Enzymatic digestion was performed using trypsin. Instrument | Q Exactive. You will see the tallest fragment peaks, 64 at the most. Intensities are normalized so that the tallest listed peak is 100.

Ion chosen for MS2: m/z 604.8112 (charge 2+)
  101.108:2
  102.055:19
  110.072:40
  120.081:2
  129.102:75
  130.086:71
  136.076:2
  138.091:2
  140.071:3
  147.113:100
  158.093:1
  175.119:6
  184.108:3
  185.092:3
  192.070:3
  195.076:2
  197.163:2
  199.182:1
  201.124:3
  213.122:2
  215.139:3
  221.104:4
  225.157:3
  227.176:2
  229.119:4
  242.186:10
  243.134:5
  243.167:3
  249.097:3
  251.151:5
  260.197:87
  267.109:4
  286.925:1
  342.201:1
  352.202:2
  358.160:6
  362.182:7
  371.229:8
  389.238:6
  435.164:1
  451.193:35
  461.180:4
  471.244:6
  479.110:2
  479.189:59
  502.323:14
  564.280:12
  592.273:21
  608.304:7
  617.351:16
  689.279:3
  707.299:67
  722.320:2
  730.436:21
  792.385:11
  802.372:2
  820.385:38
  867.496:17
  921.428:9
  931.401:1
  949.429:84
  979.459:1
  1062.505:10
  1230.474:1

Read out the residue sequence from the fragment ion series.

A precursor at m/z 604.8112 with charge 2+ means a neutral mass of 1207.608 Da.

The y series is read from the C-terminus and starts from water plus a proton (19.018):
y1 147.113: +128.095 = K
y2 260.197: +113.084 = L/I
y3 389.238: +129.041 = E
y4 502.323: +113.085 = L/I
y5 617.351: +115.028 = D
y6 730.436: +113.085 = L/I
y7 867.496: +137.060 = H
Intact peptide (MH+) less the final y ion: 341.12 = residues not identified by this step

Start at 1.007 (a proton) and follow the b series from the N-terminus:
b? 479.189: +478.182 = residues not identified by this step
b? 592.273: +113.084 = L/I
b? 707.299: +115.026 = D
b? 820.385: +113.086 = L/I
b? 949.429: +129.044 = E
b? 1062.505: +113.076 = L/I
Step from the final b ion to the whole peptide (MH+ - H2O): 128.10 = K

From these steps alone: [gap 341.12]HLDLELK. Any L could be I.

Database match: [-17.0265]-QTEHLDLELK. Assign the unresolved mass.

[-17.0265]-QTE accounts for the 341.12 gap (calc. 341.122).
The whole peptide comes to 1207.608 Da, against 1207.608 measured.

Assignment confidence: 99%
Peaks accounted for:
* 101.108 = K immonium
* 102.055 = E immonium
* 110.072 = H immonium
* 129.102 = y1-H2O
* 130.086 = y1-NH3
* 147.113 = y1
* 185.092 = a2
* 195.076 = b2-H2O
* 201.124 = int(LD-CO)
* 215.139 = int(LE-CO)
* 229.119 = int(LD)
* 242.186 = y2-H2O
* 243.134 = int(LE)
* 243.167 = y2-NH3
* 249.097 = int(EH-H2O)
* 251.151 = int(HL)
* 260.197 = y2
* 267.109 = int(EH)
* 342.201 = int(LDL)
* 358.160 = int(DLE)
* 371.229 = y3-H2O
* 389.238 = y3
* 451.193 = a4
* 461.180 = b4-H2O
* 471.244 = int(LDLE)
* 479.189 = b4
* 502.323 = y4
* 564.280 = a5
* 592.273 = b5
* 617.351 = y5
* 707.299 = b6
* 730.436 = y6
* 792.385 = a7
* 802.372 = b7-H2O
* 820.385 = b7
* 867.496 = y7
* 921.428 = a8
* 949.429 = b8
* 1062.505 = b9